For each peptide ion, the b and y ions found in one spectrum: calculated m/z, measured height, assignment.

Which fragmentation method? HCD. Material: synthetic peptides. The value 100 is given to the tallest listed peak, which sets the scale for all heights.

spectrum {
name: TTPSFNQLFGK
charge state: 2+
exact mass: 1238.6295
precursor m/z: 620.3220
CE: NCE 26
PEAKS
147.113 = 1 [y1]
203.103 = 11 [b2]
204.134 = 3 [y2]
351.203 = 2 [y3]
464.287 = 1 [y4]
519.274 = 100 [y9 2+]
569.798 = 2 [y10 2+]
592.345 = 1 [y5]
706.388 = 2 [y6]
853.457 = 3 [y7]
940.489 = 4 [y8]
1037.542 = 15 [y9]
}

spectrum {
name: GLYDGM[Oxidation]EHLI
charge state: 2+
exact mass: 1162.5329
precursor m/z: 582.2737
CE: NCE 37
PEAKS
132.102 = 11 [y1]
171.113 = 60 [b2]
245.186 = 11 [y2]
334.176 = 5 [b3]
382.245 = 94 [y3]
511.287 = 24 [y4]
658.323 = 7 [y5]
715.344 = 80 [y6]
830.371 = 100 [y7]
993.435 = 34 [y8]
}

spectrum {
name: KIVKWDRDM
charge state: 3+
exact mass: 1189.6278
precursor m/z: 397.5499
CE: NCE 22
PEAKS
150.058 = 6 [y1]
242.186 = 2 [b2]
328.218 = 3 [b5 2+]
341.255 = 4 [b3]
361.650 = 8 [y5 2+]
421.186 = 4 [y3]
425.697 = 26 [y6 2+]
469.350 = 6 [b4]
475.232 = 39 [y7 2+]
521.296 = 5 [b8 2+]
531.774 = 100 [y8 2+]
536.213 = 23 [y4]
722.293 = 30 [y5]
850.388 = 100 [y6]
949.456 = 2 [y7]
}

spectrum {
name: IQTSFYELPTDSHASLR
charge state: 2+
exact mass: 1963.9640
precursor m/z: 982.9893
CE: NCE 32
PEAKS
175.119 = 4 [y1]
242.150 = 17 [b2]
288.203 = 1 [y2]
343.198 = 5 [b3]
375.235 = 4 [y3]
446.272 = 3 [y4]
492.249 = 2 [y9 2+]
548.791 = 1 [y10 2+]
583.331 = 2 [y5]
670.363 = 22 [y6]
785.390 = 2 [y7]
869.404 = 2 [b7]
886.438 = 4 [y8]
983.490 = 100 [y9]
1096.575 = 24 [y10]
1225.617 = 18 [y11]
1388.680 = 19 [y12]
1535.749 = 7 [y13]
1622.781 = 5 [y14]
1723.829 = 9 [y15]
}

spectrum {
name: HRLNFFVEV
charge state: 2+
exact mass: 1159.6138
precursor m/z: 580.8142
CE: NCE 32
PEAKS
118.086 = 16 [y1]
247.129 = 9 [y2]
294.167 = 7 [b2]
334.685 = 64 [b5 2+]
408.219 = 99 [b6 2+]
457.753 = 34 [b7 2+]
521.294 = 14 [b4]
522.275 = 20 [b8 2+]
668.363 = 65 [b5]
815.431 = 100 [b6]
914.500 = 60 [b7]
1043.542 = 25 [b8]
}

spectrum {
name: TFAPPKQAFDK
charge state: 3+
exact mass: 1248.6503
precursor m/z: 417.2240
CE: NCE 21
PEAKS
147.113 = 6 [y1]
249.123 = 10 [b2]
320.160 = 3 [b3]
409.208 = 4 [y3]
417.229 = 100 [y7 2+]
465.756 = 33 [y8 2+]
480.245 = 2 [y4]
501.274 = 53 [y9 2+]
574.809 = 9 [y10 2+]
608.304 = 2 [y5]
833.452 = 8 [y7]
}

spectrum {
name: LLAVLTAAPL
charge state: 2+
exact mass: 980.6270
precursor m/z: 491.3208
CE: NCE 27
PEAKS
132.102 = 65 [y1]
227.175 = 29 [b2]
229.155 = 5 [y2]
755.466 = 100 [y8]
850.540 = 80 [b9]
868.550 = 47 [y9]
}

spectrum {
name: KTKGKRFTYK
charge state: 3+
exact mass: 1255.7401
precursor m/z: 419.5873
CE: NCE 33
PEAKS
147.113 = 90 [y1]
230.150 = 49 [b2]
450.259 = 33 [y7 2+]
514.306 = 62 [y8 2+]
564.830 = 79 [y9 2+]
899.510 = 100 [y7]
}

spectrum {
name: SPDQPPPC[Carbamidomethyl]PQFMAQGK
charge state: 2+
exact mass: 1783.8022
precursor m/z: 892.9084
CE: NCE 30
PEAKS
185.092 = 8 [b2]
204.134 = 4 [y2]
300.119 = 9 [b3]
428.178 = 40 [b4]
525.230 = 4 [b5]
630.797 = 25 [y11 2+]
679.323 = 100 [y12 2+]
906.450 = 12 [y8]
1066.481 = 3 [y9]
1163.534 = 15 [y10]
1260.586 = 49 [y11]
1357.639 = 65 [y12]
1382.587 = 4 [b12]
}

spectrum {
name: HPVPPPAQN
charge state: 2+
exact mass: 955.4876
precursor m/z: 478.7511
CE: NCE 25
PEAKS
133.061 = 93 [y1]
261.119 = 38 [y2]
264.650 = 80 [b5 2+]
313.176 = 100 [b6 2+]
334.187 = 38 [b3]
348.695 = 53 [b7 2+]
431.240 = 41 [b4]
528.293 = 24 [b5]
623.315 = 27 [y6]
696.383 = 83 [b7]
824.441 = 70 [b8]
}

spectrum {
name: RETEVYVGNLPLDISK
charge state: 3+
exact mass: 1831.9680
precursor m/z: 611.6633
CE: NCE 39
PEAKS
147.113 = 49 [y1]
234.145 = 24 [y2]
286.151 = 3 [b2]
336.700 = 14 [y6 2+]
347.229 = 16 [y3]
462.256 = 22 [y4]
516.241 = 61 [b4]
575.340 = 11 [y5]
581.299 = 6 [b10 2+]
615.310 = 100 [b5]
659.374 = 7 [y12 2+]
672.393 = 79 [y6]
778.373 = 96 [b6]
785.477 = 7 [y7]
877.441 = 8 [b7]
899.520 = 5 [y8]
934.463 = 21 [b8]
956.541 = 14 [y9]
1048.506 = 36 [b9]
1055.609 = 3 [y10]
}